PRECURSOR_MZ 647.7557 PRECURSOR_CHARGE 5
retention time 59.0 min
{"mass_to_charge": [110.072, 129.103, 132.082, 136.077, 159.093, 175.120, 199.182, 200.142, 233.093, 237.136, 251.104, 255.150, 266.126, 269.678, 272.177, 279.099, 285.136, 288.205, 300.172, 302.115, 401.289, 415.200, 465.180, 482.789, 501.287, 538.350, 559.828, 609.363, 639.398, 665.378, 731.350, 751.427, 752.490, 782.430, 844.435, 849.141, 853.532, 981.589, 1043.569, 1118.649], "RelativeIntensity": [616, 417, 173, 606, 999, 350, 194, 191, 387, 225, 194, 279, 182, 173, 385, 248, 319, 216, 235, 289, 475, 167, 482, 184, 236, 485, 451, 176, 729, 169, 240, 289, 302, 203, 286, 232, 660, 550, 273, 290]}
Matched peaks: 159.093 -> W immonium | 639.398 -> y5 | 853.532 -> y7 | 110.072 -> H immonium | 136.077 -> Y immonium | 981.589 -> y8 | 538.350 -> y4 | 465.180 -> b3 | 401.289 -> y3 | 559.828 -> y9^2 | 272.177 -> WL-CO internal | 175.120 -> y1 | 285.136 -> FH internal | 1118.649 -> y9 | 751.427 -> y12^2 | 302.115 -> DW internal | 279.099 -> b2 | 501.287 -> y12^3 | 300.172 -> WL internal | 237.136 -> HV internal | 288.205 -> y2 | 782.430 -> y19^3 | 251.104 -> a2 | 200.142 -> AK internal | 482.789 -> y8-NH3^2 | 266.126 -> HQ internal | 609.363 -> y10^2 | 269.678 -> y4^2 | 415.200 -> DWL internal
Possible peptides:
1) YDWLLAKIWVRSSDFHVHQTITHLLR | 99%
Elemental formula: C152H228N42O37; Calculated monoisotopic mass: 3233.7251 Da; Error: +5.3 ppm; Species: Homo sapiens

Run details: The sample comes from Homo sapiens. Cleaved with trypsin. Peptide fragmentation: HCD.